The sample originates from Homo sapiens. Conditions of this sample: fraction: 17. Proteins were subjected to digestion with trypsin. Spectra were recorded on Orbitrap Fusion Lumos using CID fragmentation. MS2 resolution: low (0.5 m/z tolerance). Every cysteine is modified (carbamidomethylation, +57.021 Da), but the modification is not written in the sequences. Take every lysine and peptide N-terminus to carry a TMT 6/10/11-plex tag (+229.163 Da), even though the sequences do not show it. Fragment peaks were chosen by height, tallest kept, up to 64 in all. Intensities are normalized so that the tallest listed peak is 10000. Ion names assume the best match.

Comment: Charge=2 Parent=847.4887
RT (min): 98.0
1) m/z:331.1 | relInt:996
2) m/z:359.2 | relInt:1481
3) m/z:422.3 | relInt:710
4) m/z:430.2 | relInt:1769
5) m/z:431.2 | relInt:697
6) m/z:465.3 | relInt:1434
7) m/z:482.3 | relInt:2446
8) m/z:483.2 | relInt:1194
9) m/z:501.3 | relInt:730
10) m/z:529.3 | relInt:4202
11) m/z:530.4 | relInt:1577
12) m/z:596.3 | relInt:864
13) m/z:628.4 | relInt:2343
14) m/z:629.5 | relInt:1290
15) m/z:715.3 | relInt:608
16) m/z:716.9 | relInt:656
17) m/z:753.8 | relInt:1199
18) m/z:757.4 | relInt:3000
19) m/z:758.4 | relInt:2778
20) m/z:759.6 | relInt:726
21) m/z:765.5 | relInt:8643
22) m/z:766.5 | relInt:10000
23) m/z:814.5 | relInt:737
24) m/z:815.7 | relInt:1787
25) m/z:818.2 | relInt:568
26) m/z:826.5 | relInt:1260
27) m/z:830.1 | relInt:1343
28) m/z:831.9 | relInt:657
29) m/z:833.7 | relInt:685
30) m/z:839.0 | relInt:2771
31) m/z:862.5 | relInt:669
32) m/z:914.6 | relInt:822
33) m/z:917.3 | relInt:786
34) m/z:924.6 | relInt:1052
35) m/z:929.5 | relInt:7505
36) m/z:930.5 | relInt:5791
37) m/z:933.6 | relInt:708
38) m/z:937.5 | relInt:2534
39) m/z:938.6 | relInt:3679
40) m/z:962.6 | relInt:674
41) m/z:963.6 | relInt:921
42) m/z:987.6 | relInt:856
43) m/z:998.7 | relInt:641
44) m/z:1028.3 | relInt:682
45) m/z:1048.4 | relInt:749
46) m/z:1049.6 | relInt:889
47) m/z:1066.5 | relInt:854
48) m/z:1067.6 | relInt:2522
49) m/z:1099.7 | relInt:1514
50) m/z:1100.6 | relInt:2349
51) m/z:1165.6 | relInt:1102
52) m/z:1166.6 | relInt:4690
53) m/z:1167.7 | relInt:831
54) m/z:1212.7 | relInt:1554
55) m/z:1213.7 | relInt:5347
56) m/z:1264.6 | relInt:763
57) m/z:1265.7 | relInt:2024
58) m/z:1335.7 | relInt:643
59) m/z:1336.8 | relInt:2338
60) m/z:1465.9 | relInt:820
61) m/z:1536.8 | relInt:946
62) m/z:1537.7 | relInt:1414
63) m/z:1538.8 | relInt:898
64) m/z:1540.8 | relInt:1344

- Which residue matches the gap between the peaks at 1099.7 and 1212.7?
  Difference 113.0, in line with leucine or isoleucine (L/I) (residue mass 113.1).

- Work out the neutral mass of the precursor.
  It comes to 1692.963 Da, via (m/z − 1.00728) × 2.

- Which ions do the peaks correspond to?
    482.3 y4
  765.5 y7
  937.5 y9
  1066.5 y10
  1165.6 y11
  1264.6 y12
  1335.7 y13
  359.2 b1
  430.2 b2
  529.3 b3
  628.4 b4
  757.4 b5
  814.5 b6
  929.5 b7
  1099.7 b9
  1212.7 b10
  465.3 y4-NH3
  862.5 y8-H2O
  1049.6 y10-NH3
  331.1 a1
  501.3 a3
  431.2 b2 isotope
  530.4 b3 isotope

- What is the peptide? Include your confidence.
  EAVVEGDGILPPLR
Match confidence: 0.99